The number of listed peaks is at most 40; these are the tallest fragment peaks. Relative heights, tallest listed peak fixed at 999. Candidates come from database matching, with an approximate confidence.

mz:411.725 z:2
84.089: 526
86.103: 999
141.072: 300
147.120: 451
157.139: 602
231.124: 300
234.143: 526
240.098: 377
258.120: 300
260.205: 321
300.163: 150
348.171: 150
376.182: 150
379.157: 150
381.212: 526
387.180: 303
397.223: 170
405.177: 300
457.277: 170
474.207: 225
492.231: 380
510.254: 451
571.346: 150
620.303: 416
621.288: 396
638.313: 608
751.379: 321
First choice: ALQEFSK (near certain, 98%)
PTMs: none; Theoretical neutral mass: 821.4283 Da; Explained intensity: 33%; Cleavages seen: 4 of 6; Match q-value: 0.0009
Fragment assignments:
  234.143 y2
  381.212 y3
  405.177 int(QEF)
  510.254 y4
  620.303 y5-H2O
  621.288 y5-NH3
  638.313 y5

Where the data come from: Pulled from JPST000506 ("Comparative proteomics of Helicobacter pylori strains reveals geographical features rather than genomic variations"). The sample: organism: Helicobacter pylori. Protease: trypsin.